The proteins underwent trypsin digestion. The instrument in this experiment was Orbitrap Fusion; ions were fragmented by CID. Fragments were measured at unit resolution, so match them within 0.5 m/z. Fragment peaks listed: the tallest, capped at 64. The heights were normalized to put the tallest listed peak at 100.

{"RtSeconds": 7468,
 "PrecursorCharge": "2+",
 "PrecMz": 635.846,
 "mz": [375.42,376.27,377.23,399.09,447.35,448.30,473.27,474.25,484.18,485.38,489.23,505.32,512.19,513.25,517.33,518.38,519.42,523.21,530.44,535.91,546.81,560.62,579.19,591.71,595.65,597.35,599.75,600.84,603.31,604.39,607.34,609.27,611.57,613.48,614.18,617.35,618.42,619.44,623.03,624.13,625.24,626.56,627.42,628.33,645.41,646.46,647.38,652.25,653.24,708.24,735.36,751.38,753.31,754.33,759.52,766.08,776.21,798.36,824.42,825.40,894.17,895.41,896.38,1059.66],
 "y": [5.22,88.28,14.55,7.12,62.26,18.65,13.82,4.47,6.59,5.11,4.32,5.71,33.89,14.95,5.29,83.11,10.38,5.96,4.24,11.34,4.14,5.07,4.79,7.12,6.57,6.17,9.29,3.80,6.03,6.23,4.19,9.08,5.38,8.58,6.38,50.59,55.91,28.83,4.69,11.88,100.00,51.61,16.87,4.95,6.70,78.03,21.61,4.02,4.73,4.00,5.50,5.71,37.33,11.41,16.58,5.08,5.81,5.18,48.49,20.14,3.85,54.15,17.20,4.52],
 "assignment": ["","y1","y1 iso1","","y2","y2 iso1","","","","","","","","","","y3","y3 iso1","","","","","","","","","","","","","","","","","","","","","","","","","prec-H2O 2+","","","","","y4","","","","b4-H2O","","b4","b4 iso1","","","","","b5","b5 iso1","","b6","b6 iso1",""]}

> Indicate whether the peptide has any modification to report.
Yes, the peptide has a TMT 6/10/11-plex tag on the N-terminus, carbamidomethylation on C3 and a TMT 6/10/11-plex tag on K7.

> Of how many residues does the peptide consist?
It has 7 residues.

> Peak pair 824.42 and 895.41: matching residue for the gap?
A difference of 70.99 is observed; it matches alanine (A), residue mass 71.04.

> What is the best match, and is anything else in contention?
[+229.1629]-SFC[+57.0215]EAAK[+229.1629] (confidence 0.85); else something unlisted (confidence 0.15)

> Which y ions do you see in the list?
y1, y2, y3 and y4.

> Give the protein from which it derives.
Atrial natriuretic peptide-converting enzyme (CORIN, Q9Y5Q5), residues 214 to 220.

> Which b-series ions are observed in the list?
b4, b5 and b6.

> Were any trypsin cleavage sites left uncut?
The peptide contains none.